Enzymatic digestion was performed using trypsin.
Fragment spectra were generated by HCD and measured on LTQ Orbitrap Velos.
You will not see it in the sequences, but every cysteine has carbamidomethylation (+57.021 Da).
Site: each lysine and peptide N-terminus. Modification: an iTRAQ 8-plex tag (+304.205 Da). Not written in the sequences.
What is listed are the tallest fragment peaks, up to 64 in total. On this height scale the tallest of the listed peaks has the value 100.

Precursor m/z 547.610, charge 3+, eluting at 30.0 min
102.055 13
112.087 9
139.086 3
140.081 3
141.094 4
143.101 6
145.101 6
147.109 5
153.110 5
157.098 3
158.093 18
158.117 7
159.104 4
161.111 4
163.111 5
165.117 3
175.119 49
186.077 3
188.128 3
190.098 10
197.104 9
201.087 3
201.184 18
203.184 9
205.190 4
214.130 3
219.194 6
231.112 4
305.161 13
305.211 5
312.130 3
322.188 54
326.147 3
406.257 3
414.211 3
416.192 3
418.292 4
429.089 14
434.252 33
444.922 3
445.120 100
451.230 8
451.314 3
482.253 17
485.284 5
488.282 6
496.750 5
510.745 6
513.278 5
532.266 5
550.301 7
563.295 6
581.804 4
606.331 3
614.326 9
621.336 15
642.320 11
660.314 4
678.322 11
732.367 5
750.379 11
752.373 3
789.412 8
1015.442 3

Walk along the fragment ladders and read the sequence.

From precursor m/z 547.610 and charge 3+, the neutral mass comes to 1639.808 Da.

y ions, from the C-terminus, starting at water plus a proton (19.018):
y1 175.119: +156.101 = R
y2 322.188: +147.069 = F
y3 451.230: +129.042 = E
y4 550.301: +99.071 = V
y5 621.336: +71.035 = A
y6 750.379: +129.043 = E
Last y ion to whole peptide (MH+): 890.44 = a gap, not read here

The b series is read from the N-terminus and starts from a proton (1.007):
b1 434.252: +433.245 = E with the terminal +304.21
b2 563.295: +129.043 = E
b3 678.322: +115.027 = D

b 678.322 plus y 750.379 differs from the neutral mass plus two protons by 213.12 = a gap, perhaps G + R, or N + V

Combined: EED{213.12}EAVEFR. These steps give only the mass of each gap.

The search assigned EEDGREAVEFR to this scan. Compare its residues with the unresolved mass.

The gap of 213.12 is GR, calculated 213.123.
The peptide's calculated mass is 1639.811 Da.

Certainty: 99%
Marked peaks: 175.12 (y1) | 322.19 (y2) | 451.23 (y3) | 550.30 (y4) | 621.34 (y5) | 750.38 (y6) | 482.25 (y8++) | 434.25 (b1) | 563.30 (b2) | 678.32 (b3) | 510.75 (b6++) | 660.31 (b9++) | 158.09 (y1-NH3) | 305.16 (y2-NH3) | 732.37 (y6-H2O) | 406.26 (a1) | 201.09 (internal EA) | 214.13 (internal GR) | 414.21 (internal GREA) | 102.06 (E immonium) | 112.09 (R-NH3 immonium) | 305.21 (intact tag)